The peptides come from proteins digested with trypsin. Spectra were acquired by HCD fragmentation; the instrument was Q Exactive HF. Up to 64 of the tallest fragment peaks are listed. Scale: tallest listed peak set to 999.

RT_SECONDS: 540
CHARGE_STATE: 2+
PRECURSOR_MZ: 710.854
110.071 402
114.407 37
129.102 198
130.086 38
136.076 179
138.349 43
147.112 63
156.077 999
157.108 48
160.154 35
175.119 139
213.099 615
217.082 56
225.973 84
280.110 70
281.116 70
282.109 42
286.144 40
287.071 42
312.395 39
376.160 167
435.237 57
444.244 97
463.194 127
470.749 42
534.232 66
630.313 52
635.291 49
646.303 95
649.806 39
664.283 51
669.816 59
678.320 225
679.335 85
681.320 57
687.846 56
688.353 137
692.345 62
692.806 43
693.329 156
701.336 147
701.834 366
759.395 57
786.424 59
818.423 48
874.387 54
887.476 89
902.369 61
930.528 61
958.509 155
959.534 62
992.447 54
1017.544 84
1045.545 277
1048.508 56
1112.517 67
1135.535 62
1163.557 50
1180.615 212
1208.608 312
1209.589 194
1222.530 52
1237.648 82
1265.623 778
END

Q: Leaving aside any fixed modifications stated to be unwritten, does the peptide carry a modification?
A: No, none to report.

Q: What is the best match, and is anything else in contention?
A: RPIYQQTASYGH [very high]

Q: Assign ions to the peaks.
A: 110.071 immonium H; 136.076 immonium Y; 156.077 y1+; 213.099 y2+; 376.160 y3+; 435.237 b7-H2O++; 444.244 b7++; 463.194 y4+; 470.749 b8-H2O++; 534.232 y5+; 786.424 b6+; 887.476 b7+; 958.509 b8+; 1017.544 a9+; 1045.545 b9+; 1180.615 a10+; 1208.608 b10+; 1265.623 b11+